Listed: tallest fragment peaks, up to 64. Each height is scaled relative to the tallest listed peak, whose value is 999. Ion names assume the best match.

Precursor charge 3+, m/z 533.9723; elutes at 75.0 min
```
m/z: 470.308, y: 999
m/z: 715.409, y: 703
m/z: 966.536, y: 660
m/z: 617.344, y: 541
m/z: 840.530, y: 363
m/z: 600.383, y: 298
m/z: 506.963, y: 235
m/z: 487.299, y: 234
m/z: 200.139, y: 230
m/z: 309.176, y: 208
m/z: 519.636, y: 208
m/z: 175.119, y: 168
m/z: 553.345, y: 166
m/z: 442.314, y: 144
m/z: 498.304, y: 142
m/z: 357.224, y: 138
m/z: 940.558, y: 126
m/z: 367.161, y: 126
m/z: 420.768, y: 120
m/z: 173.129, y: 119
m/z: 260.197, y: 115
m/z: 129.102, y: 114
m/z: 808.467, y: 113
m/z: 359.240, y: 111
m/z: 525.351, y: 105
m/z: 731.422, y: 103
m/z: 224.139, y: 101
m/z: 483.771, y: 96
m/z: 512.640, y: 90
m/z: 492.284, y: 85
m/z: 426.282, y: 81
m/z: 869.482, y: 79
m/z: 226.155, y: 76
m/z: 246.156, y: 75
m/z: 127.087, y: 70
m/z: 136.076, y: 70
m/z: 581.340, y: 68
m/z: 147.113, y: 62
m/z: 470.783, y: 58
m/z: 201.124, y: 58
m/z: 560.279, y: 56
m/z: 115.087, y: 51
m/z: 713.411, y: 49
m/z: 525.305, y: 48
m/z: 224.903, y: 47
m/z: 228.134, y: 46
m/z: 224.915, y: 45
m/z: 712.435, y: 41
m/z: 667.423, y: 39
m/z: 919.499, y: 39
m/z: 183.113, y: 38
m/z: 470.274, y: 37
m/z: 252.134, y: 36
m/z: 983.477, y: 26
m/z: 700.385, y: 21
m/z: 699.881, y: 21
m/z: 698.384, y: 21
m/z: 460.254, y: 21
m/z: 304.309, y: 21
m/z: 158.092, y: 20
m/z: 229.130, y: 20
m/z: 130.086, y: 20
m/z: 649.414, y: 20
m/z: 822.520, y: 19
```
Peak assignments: 175.119 [y1 +R]; 246.156 [y2 +A]; 359.240 [y3 +L]; 487.299 [y4 +Q]; 600.383 [y5 +I]; 715.409 [y6 +D]; 492.284 [y8²⁺ +PK(carb)]; 357.224 [b3 +RVT]; 470.308 [b4 +I]; 617.344 [b5 +M(ox)]; 309.176 [b5²⁺]; 158.092 [y1-NH3]; 229.130 [y2-NH3]; 470.274 [y4-NH3]; 698.384 [y6-NH3]; 869.482 [y7-NH3]; 966.536 [y8-NH3]; 483.771 [y8-NH3²⁺]; 553.345 [b5-CH4SO]; 442.314 [a4]; 512.640 [precursor-CH4SO³⁺]; 173.129 [int. VT-CO]; 183.113 [int. VT-H2O]; 201.124 [int. VT]
Candidate sequences:
1. RVTIM(ox)PK(carb)DIQLAR (90%)
Elemental formula: C68H122N22O20S | Theoretical neutral mass: 1598.8926 Da | Mass error: +1.5 ppm | Matched intensity: 60% | Backbone bonds with an ion: 9 of 12

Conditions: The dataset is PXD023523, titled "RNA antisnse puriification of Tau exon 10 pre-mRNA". The sample under study is from Homo sapiens. Digestion enzyme: trypsin. The spectra come from Q Exactive HF, and fragmentation was by HCD.